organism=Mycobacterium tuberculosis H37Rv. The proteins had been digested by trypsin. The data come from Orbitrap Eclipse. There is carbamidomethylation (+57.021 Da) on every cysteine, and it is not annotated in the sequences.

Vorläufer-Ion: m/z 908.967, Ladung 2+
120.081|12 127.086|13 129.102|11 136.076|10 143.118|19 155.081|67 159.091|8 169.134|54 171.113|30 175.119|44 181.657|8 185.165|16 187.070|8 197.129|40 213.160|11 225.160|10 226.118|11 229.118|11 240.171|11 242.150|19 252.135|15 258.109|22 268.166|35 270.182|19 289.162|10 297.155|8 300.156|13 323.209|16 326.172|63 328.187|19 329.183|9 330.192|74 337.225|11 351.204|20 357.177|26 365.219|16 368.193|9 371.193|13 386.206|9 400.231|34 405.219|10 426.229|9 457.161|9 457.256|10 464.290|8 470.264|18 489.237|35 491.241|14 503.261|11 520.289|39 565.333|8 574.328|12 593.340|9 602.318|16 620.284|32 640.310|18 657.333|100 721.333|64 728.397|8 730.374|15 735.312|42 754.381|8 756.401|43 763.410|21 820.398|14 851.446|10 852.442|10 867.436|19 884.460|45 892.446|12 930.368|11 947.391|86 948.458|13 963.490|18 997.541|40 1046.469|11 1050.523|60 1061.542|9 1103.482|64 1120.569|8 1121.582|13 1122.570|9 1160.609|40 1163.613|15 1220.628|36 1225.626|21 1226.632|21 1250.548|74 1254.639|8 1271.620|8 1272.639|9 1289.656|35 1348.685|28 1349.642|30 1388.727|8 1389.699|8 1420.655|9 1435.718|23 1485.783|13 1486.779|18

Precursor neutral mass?
The expression (m/z − 1.00728) × 2 evaluates to 1815.919 Da.

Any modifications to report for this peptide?
Yes, specifically oxidation on M15.

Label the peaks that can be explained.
{"127.086": "a2", "136.076": "imm Y", "155.081": "b2", "175.119": "y1", "240.171": "a3", "268.166": "b3", "337.225": "a4", "365.219": "b4", "464.290": "b5", "565.333": "a6", "593.340": "b6", "657.333": "y7-CH4SO", "721.333": "y7", "728.397": "a7", "756.401": "b7", "820.398": "y8", "851.446": "y16-H2O++", "884.460": "y9-CH4SO", "948.458": "y9", "997.541": "b9", "1061.542": "y10", "1160.609": "y11-CH4SO", "1289.656": "y12-CH4SO", "1388.727": "y13-CH4SO", "1485.783": "y14-CH4SO", "1486.779": "y14-CH4SO iso1"}

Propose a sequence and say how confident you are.
- PGLPVEYLQVPSASM[Oxidation]GR (prob. 99%)

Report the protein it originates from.
Diacylglycerol acyltransferase/mycolyltransferase Ag85C (fbpC, P9WQN9), residues 50 to 66.

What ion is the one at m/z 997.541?
m/z 997.541 represents b9, namely the first 9 residues (PGLPVEYLQ), charge 1+.

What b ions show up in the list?
b2, b3, b4, b5, b6, b7 and b9.

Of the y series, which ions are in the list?
y1, y7, y8, y9 and y10.